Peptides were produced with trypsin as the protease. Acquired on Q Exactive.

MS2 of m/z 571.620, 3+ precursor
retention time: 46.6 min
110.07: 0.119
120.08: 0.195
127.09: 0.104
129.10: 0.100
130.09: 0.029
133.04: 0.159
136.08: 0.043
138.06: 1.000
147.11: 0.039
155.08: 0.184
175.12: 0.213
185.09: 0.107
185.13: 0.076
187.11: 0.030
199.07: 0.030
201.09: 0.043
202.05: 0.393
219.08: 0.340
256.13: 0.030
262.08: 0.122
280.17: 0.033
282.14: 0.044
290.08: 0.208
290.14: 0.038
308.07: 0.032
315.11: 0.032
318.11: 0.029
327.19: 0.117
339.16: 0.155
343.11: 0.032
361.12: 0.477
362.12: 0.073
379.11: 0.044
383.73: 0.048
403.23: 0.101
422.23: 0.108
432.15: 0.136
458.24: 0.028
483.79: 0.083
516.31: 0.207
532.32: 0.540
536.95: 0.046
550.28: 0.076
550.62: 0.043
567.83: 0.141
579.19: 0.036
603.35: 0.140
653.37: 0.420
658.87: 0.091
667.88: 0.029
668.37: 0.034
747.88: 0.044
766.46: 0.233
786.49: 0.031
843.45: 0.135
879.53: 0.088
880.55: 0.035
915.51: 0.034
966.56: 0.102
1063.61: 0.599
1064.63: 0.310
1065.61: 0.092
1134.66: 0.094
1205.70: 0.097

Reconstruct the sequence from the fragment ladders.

Precursor m/z 571.620 at 3+ works out to 1711.838 Da neutral mass.

y ladder, read from the C-terminal end, beginning with water plus a proton (19.018):
y1 175.12: +156.10 = R
y2 290.14: +115.02 = D
y3 403.23: +113.09 = L/I
y4 516.31: +113.08 = L/I
y5 653.37: +137.06 = H
y6 766.46: +113.09 = L/I
y7 879.53: +113.07 = L/I
y8 966.56: +87.03 = S
y9 1063.61: +97.05 = P
y10 1134.66: +71.05 = A
y11 1205.70: +71.04 = A
Delta (MH+ - last y): 507.15 = an unassigned stretch

Start at 1.007 (a proton) and follow the b series from the N-terminus:
b2 219.08: +218.07 = a gap that fits A + M(+15.99), or M + S (order open)
b3 379.11: +160.03 = C(+57.02)
b5 579.19: +200.08 = a gap that fits A + E (order open)

Given the precursor mass, the b ion at 379.11 and the y ion at 1205.70 break bonds that are 129.04 apart: E

That gives <gap 218.07>C[+57.0215]EAAPSLLHLLDR; these steps do not settle the rest. Mass does not tell L from I, so L stands for either.

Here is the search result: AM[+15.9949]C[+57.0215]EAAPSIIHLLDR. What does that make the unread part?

218.07 Da is AM[+15.9949], whose residues add up to 218.073.
Its calculated mass is 1711.839 Da, and the precursor gives 1711.838.

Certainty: 99%
Marked peaks: 1063.61 is y(9), 532.32 is y(9)++, 653.37 is y(5), 219.08 is b(2), 766.46 is y(6), 175.12 is y(1), 290.08 is int C[+57.0215]E, 516.31 is y(4), 155.08 is b(2)-CH4SO, 133.04 is Imm-C(cam), 567.83 is y(10)++, 603.35 is y(11)++, 432.15 is int C[+57.0215]EAA, 262.08 is int C[+57.0215]E-CO, 110.07 is Imm-H, 327.19 is y(5)++, 185.09 is int PS, 966.56 is y(8), 403.23 is y(3), 1205.70 is y(11), 1134.66 is y(10), 658.87 is y(12)-H2O++, 879.53 is y(7), 483.79 is y(8)++, 550.28 is p-CH4SO+++, 383.73 is y(6)++, 379.11 is b(3), 747.88 is y(13)++, 201.09 is int EA, 290.14 is y(2), 579.19 is b(5), 315.11 is b(3)-CH4SO, 308.07 is int M[+15.9949]C[+57.0215], 256.13 is int APS, 667.88 is y(12)++